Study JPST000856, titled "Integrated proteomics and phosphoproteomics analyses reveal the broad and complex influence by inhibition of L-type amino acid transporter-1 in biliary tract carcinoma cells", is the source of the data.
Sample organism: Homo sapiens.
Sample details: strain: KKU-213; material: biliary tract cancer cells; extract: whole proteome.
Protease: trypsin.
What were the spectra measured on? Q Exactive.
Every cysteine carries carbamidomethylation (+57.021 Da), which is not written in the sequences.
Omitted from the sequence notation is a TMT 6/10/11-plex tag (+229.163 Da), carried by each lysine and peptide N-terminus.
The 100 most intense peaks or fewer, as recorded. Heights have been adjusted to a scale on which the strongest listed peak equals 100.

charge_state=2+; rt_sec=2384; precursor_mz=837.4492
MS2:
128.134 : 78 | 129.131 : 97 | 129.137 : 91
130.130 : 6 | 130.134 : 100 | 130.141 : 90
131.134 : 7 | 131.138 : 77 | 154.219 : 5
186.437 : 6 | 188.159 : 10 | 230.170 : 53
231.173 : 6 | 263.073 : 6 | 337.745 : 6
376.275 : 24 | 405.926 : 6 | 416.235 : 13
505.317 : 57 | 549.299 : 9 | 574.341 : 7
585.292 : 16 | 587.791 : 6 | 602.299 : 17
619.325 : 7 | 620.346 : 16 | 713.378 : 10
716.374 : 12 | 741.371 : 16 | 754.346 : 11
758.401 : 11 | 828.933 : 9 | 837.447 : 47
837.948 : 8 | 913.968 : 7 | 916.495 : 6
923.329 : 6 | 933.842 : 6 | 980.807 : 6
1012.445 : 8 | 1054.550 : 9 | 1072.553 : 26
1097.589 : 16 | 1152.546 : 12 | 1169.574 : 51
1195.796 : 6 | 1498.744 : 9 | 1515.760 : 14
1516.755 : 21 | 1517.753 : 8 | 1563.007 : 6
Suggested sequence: GEGERPAQN(deam)EK
Confidence: 99%
Modified residues: deamidation on N9; Precursor error: +3.1 ppm; Explained intensity: 79%; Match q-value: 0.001; Protein match: Heterogeneous nuclear ribonucleoprotein M (HNRNPM, P52272); Position in protein: 38-48; Precursor neutral mass: 1672.884 Da
Identified fragments: 130.134 reporter ion; 129.131 reporter ion; 129.137 reporter ion; 130.141 reporter ion; 128.134 reporter ion; 131.138 reporter ion; 505.317 y2; 230.170 tag ion; 1169.574 b9; 837.447 precursor(2+); 376.275 y1; 602.299 b4; 585.292 b9(2+); 741.371 b5-NH3; 620.346 y3; 416.235 b2; 1152.546 b9-NH3; 758.401 b5; 828.933 precursor-NH3(2+); 1054.550 b8; 837.948 precursor(2+) 13C; 131.134 reporter ion; 916.495 y6; 231.173 tag ion 13C; 130.130 reporter ion